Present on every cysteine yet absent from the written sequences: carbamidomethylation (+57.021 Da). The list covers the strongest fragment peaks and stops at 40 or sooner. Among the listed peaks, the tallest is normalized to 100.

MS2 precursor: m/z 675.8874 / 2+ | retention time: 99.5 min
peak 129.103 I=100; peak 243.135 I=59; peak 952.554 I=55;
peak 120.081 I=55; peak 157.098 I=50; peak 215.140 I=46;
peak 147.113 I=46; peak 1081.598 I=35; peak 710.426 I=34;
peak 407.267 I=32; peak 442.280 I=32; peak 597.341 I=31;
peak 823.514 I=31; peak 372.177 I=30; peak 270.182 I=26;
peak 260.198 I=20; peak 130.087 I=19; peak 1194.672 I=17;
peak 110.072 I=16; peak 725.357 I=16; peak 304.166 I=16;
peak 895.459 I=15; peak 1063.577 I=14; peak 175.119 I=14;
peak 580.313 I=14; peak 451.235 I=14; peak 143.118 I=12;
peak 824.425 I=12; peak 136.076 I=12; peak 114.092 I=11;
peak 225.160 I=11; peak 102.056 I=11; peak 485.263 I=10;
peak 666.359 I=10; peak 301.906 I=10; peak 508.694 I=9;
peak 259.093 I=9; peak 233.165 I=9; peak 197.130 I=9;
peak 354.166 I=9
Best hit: GVLEELLW(kyn)FIK 90%
PTMs: oxidation to kynurenine on W8
Elemental formula: C66H103N13O17
Monoisotopic mass: 1349.7595 Da
Precursor error: +0.6 ppm
Share of listed intensity explained: 80%
Bond coverage: 9 of 10
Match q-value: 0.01
Marked peaks: 102.056 imm(E), 120.081 imm(F), 129.103 a2, 130.087 y1-NH3, 147.113 y1, 157.098 b2, 215.140 int(LE-CO), 243.135 int(LE), 259.093 int(EE), 260.198 y2, 270.182 b3, 304.166 int(LW(kyn)), 354.166 int(LEE-H2O), 372.177 int(LEE), 407.267 y3, 451.235 int(LW(kyn)F), 485.263 int(LEEL), 580.313 y4-NH3, 597.341 y4, 710.426 y5, 823.514 y6, 952.554 y7, 1063.577 y8-H2O, 1081.598 y8, 1194.672 y9

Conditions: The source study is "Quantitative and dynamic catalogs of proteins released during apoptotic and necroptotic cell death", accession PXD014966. Sample origin: Homo sapiens. Sample details: time: 7 h; method: label-free. Protease: trypsin. The method of fragmentation was HCD.